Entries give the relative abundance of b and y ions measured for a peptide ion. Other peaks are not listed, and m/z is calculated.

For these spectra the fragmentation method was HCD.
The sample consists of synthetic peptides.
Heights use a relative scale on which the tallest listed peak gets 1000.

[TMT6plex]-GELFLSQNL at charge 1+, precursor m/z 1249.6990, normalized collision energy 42
287.19 ... 160 <b1>
416.23 ... 1000 <b2>
529.32 ... 490 <b3>
676.39 ... 240 <b4>
789.47 ... 40 <b5>

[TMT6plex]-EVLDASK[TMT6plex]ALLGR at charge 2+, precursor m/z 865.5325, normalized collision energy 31
175.12 ... 130 <y1>
232.14 ... 70 <y2>
345.22 ... 40 <y3>
359.21 ... 260 <b1>
458.28 ... 210 <b2>
522.84 ... 550 <y8(2+)>
529.35 ... 50 <y5>
571.37 ... 160 <b3>
580.35 ... 30 <y9(2+)>
601.36 ... 30 <b7(2+)>
636.88 ... 70 <b8(2+)>
686.39 ... 880 <b4>
693.42 ... 130 <b9(2+)>
749.97 ... 140 <b10(2+)>
757.43 ... 60 <b5>
778.48 ... 120 <b11(2+)>
886.60 ... 30 <y6>
973.64 ... 90 <y7>
1044.67 ... 1000 <y8>
1159.70 ... 270 <y9>
1201.72 ... 50 <b7>
1272.78 ... 370 <y10>
1371.85 ... 280 <y11>
1385.84 ... 80 <b9>
1498.92 ... 110 <b10>
1555.95 ... 150 <b11>

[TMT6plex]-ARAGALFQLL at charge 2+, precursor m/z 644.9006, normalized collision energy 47
132.10 ... 439 <y1>
245.19 ... 219 <y2>
301.21 ... 244 <b1>
328.71 ... 659 <b5(2+)>
385.25 ... 902 <b6(2+)>
457.31 ... 219 <b2>
458.78 ... 756 <b7(2+)>
522.81 ... 415 <b8(2+)>
528.35 ... 73 <b3>
585.37 ... 268 <b4>
656.40 ... 756 <b5>
761.46 ... 24 <y7>
769.49 ... 1000 <b6>
916.56 ... 537 <b7>
1044.62 ... 146 <b8>

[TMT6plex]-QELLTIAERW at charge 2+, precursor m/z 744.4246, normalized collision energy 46
205.10 ... 120 <y1>
358.23 ... 410 <b1>
361.20 ... 210 <y2>
487.27 ... 1000 <b2>
501.29 ... 90 <y8(2+)>
561.28 ... 60 <y4>
600.36 ... 970 <b3>
642.38 ... 40 <b9(2+)>
674.36 ... 40 <y5>
713.44 ... 690 <b4>
775.41 ... 60 <y6>
814.49 ... 390 <b5>
888.49 ... 60 <y7>
927.57 ... 40 <b6>
998.61 ... 40 <b7>
1001.58 ... 100 <y8>
1130.62 ... 60 <y9>

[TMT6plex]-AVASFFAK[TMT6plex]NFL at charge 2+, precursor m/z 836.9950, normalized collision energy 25
301.21 ... 200 <b1>
400.28 ... 250 <b2>
471.31 ... 180 <b3>
558.34 ... 100 <b4>
640.89 ... 390 <b8(2+)>
697.91 ... 380 <b9(2+)>
705.41 ... 140 <b5>
750.47 ... 90 <y4>
771.45 ... 1000 <b10(2+)>
821.51 ... 150 <y5>
852.48 ... 120 <b6>
923.52 ... 80 <b7>
968.58 ... 150 <y6>
1115.65 ... 100 <y7>
1202.68 ... 160 <y8>
1273.71 ... 210 <y9>
1372.78 ... 130 <y10>

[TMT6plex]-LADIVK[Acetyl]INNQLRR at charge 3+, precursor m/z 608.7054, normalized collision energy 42
175.12 ... 450 <y1>
222.66 ... 10 <y3(2+)>
286.68 ... 20 <y4(2+)>
331.22 ... 10 <y2>
343.25 ... 150 <b1>
343.71 ... 40 <y5(2+)>
400.73 ... 30 <y6(2+)>
414.29 ... 90 <b2>
444.30 ... 20 <y3>
456.29 ... 30 <b6(2+)>
457.27 ... 40 <y7(2+)>
529.32 ... 1000 <b3>
542.32 ... 50 <y8(2+)>
572.36 ... 20 <y4>
591.86 ... 40 <y9(2+)>
642.40 ... 510 <b4>
648.40 ... 230 <y10(2+)>
686.41 ... 20 <y5>
705.91 ... 50 <y11(2+)>
741.47 ... 370 <b5>
800.45 ... 60 <y6>
825.50 ... 80 <b12(2+)>
911.58 ... 110 <b6>
913.53 ... 30 <y7>
1024.66 ... 40 <b7>
1083.64 ... 20 <y8>
1138.70 ... 10 <b8>
1182.71 ... 10 <y9>

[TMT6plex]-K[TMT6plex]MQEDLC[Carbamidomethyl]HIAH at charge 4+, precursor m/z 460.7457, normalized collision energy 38
156.08 ... 340 <y1>
227.11 ... 180 <y2>
239.13 ... 50 <y4(2+)>
294.22 ... 60 <b1(2+)>
319.15 ... 40 <y5(2+)>
340.20 ... 80 <y3>
359.74 ... 150 <b2(2+)>
423.77 ... 170 <b3(2+)>
477.26 ... 70 <y4>
488.29 ... 130 <b4(2+)>
545.80 ... 1000 <b5(2+)>
587.43 ... 10 <b1>
602.34 ... 110 <b6(2+)>
682.36 ... 100 <b7(2+)>
1090.60 ... 10 <b5>

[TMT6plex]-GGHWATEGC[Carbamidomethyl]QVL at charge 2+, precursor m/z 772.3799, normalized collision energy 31
132.10 ... 60 <y1>
420.22 ... 130 <b6(2+)>
481.27 ... 340 <b3>
484.74 ... 320 <b7(2+)>
513.25 ... 300 <b8(2+)>
593.27 ... 360 <b9(2+)>
657.30 ... 1000 <b10(2+)>
667.35 ... 290 <b4>
738.39 ... 400 <b5>
839.44 ... 190 <b6>
968.48 ... 270 <b7>
1025.50 ... 160 <b8>
1185.53 ... 100 <b9>
1313.59 ... 100 <b10>

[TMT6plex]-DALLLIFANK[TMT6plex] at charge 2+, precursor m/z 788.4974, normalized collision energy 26
345.20 ... 190 <b1>
376.28 ... 1000 <y1>
490.32 ... 160 <y2>
529.32 ... 350 <b3>
561.36 ... 320 <y3>
642.40 ... 440 <b4>
708.42 ... 450 <y4>
755.49 ... 340 <b5>
821.51 ... 410 <y5>
868.57 ... 460 <b6>
934.59 ... 430 <y6>
1015.64 ... 190 <b7>
1047.68 ... 370 <y7>
1200.72 ... 350 <b9>
1231.80 ... 130 <y9>

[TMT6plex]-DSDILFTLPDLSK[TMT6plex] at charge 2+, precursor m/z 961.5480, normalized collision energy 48
345.20 ... 150 <b1>
376.28 ... 90 <y1>
432.23 ... 60 <b2>
463.31 ... 80 <y2>
547.26 ... 1000 <b3>
576.39 ... 90 <y3>
660.34 ... 220 <b4>
691.42 ... 10 <y4>
773.42 ... 140 <b5>
788.47 ... 60 <y5>
920.49 ... 30 <b6>

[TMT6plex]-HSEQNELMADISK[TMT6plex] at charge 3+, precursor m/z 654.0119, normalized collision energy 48
184.12 ... 90 <b1(2+)>
227.63 ... 110 <b2(2+)>
292.16 ... 250 <b3(2+)>
356.18 ... 600 <b4(2+)>
367.23 ... 880 <b1>
376.28 ... 670 <y1>
413.21 ... 410 <b5(2+)>
454.26 ... 450 <b2>
463.31 ... 1000 <y2>
477.73 ... 230 <b6(2+)>
576.39 ... 300 <y3>
583.30 ... 780 <b3>
691.42 ... 160 <y4>
711.36 ... 390 <b4>
762.46 ... 130 <y5>
797.40 ... 60 <y12(2+)>
825.41 ... 290 <b5>
893.50 ... 30 <y6>
954.45 ... 130 <b6>

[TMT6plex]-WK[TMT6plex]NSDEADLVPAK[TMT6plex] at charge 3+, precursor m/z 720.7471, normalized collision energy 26
272.69 ... 160 <y3(2+)>
322.22 ... 20 <y4(2+)>
376.28 ... 100 <y1>
447.31 ... 50 <y2>
487.79 ... 10 <b4(2+)>
544.37 ... 1000 <y3>
545.31 ... 120 <b5(2+)>
609.83 ... 90 <b6(2+)>
643.43 ... 110 <y4>
645.35 ... 80 <b7(2+)>
702.86 ... 740 <b8(2+)>
756.52 ... 90 <y5>
759.40 ... 690 <b9(2+)>
808.94 ... 860 <b10(2+)>
871.55 ... 30 <y6>
873.00 ... 20 <y12(2+)>
942.58 ... 30 <y7>
1071.62 ... 40 <y8>
1404.72 ... 20 <b8>
1517.80 ... 30 <b9>
1616.87 ... 40 <b10>